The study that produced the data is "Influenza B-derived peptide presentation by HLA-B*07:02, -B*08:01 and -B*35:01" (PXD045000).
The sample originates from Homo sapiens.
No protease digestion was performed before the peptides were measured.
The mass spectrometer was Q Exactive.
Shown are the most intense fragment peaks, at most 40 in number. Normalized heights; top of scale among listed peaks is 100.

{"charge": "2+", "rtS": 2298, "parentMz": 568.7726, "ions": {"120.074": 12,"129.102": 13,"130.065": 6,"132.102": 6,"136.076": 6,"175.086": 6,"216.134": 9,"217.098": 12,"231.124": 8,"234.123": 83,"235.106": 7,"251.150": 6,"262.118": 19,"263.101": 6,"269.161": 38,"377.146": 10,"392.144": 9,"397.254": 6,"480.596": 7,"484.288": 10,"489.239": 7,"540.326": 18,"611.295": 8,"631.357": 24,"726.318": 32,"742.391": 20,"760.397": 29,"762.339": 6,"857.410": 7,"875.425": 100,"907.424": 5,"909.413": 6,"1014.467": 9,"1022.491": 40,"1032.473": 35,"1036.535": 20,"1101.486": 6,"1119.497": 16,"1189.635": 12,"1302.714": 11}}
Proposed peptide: NFDEFSKHL - 99%
Molecular formula: C52H73N13O16
Calculated monoisotopic mass: 1135.5298 Da
Precursor mass error: +0.7 ppm
Share of listed intensity explained: 64%
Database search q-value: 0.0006
Observed mass: 1135.531 Da
Residues the ladder does not order: none
Peak labels:
132.102 → y1
216.134 → int SK
217.098 → int FS-H2O
234.123 → a2
235.106 → int FS
251.150 → y2-H2O
262.118 → b2
263.101 → int FD
269.161 → y2
377.146 → b3
392.144 → int FDE
397.254 → y3
484.288 → y4
631.357 → y5
742.391 → y6-H2O
760.397 → y6
857.410 → y7-H2O
875.425 → y7
1022.491 → y8